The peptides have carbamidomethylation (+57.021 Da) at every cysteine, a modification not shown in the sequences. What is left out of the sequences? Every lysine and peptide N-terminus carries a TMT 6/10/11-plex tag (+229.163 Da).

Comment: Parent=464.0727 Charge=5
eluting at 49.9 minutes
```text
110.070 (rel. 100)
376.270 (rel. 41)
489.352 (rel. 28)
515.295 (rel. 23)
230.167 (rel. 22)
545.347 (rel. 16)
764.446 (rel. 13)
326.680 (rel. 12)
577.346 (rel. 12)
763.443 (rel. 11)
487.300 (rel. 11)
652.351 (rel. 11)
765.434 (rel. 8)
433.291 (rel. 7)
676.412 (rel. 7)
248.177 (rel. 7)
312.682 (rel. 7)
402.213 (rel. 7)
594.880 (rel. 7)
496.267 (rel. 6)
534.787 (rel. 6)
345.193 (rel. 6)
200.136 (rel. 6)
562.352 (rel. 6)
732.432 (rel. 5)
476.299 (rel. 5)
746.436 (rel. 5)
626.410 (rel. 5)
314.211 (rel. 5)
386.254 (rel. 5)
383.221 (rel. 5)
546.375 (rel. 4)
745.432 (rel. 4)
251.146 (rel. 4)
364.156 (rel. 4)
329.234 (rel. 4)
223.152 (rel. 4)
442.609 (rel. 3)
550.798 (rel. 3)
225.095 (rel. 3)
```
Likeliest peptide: N[Deamidated]GLHLPEHVKNEIK
Match confidence: 0.99
Other possibilities: none close
PTMs: deamidation on N1; Precursor mass error: -12.9 ppm; Share of listed intensity explained: 72%; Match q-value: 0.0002; Neutral mass: 2315.327 Da; Order not shown by the fragments: P6-E7, N11-E12
Interpreted peaks: 376.270 = y1 | 489.352 = y2 | 732.432 = y4 | 545.347 = y5^2 | 594.880 = y6^2 | 442.609 = y7^3 | 345.193 = b1 | 402.213 = b2 | 515.295 = b3 | 652.351 = b4 | 326.680 = b4^2 | 765.434 = b5 | 383.221 = b5^2 | 496.267 = b7^2 | 487.300 = a3 | 223.152 = int LH-CO | 251.146 = int LH | 364.156 = int PEH | 110.070 = imm. H | 230.167 = whole tag

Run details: The biological material was derived from Mus musculus. Conditions of this sample: run type: fraction series; material: striatum; mixed conditions: vehicle + L-dopa and sitagliptin + L-dopa; fraction: fraction 01. enzyme=trypsin. MS/MS on Orbitrap Exploris 240, fragmentation by HCD.